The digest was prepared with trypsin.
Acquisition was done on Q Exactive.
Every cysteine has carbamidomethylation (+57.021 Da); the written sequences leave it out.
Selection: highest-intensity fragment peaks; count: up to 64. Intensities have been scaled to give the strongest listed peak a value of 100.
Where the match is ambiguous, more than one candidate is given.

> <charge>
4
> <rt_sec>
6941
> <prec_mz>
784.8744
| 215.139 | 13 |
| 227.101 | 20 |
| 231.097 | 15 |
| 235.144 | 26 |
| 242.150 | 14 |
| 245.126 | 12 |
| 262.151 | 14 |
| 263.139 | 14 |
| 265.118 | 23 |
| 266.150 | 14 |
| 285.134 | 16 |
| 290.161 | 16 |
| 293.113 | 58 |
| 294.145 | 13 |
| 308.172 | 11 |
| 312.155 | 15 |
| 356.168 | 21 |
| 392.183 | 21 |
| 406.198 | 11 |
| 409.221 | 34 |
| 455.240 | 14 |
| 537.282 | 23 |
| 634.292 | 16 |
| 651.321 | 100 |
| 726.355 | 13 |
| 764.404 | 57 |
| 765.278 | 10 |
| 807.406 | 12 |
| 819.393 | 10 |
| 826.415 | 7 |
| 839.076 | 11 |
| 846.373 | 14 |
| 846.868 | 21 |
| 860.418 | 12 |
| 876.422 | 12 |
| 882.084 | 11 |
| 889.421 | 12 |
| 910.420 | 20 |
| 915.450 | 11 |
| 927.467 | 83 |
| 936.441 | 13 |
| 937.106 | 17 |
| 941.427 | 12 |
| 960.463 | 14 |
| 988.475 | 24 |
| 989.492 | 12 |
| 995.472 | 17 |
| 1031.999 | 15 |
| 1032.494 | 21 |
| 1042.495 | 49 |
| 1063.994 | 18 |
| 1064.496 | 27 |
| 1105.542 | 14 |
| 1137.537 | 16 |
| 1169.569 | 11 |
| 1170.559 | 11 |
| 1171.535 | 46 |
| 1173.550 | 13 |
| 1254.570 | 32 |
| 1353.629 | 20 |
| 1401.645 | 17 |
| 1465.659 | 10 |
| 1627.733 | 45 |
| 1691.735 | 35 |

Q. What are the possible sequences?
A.
* ETVYEIQFHAVKPEFM(ox)EDYLNQFSR	0.99

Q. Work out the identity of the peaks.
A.
227.101  internal-PE
231.097  b(2)
235.144  internal-VY-CO
242.150  internal-IQ
245.126  y(2)-NH3
262.151  y(2)
263.139  internal-VY
265.118  internal-YE-CO
285.134  internal-FH
293.113  internal-YE
308.172  internal-HAV
312.155  b(3)-H2O
392.183  internal-VYE
406.198  internal-YEI
409.221  y(3)
455.240  internal-FHAV
537.282  y(4)
634.292  y(5)-NH3
651.321  y(5)
764.404  y(6)
765.278  internal-PEFM(ox)ED
839.076  y(20)^3+
846.373  y(13)^2+
846.868  y(13)^2+ M+1
882.084  y(21)^3+
910.420  y(14)^2+
927.467  y(7)
936.441  y(22)^3+
995.472  y(16)^2+
1031.999  y(17)-CH4SO^2+
1032.494  y(17)-CH4SO^2+ M+1
1042.495  y(8)
1063.994  y(17)^2+
1064.496  y(17)^2+ M+1
1105.542  y(18)-CH4SO^2+
1137.537  y(18)^2+
1171.535  y(9)
1254.570  y(10)-CH4SO
1401.645  y(11)-CH4SO
1627.733  y(13)-CH4SO
1691.735  y(13)

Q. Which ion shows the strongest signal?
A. The signal at m/z 651.321 is annotated y(5): the last 5 residues (NQFSR), charge 1+.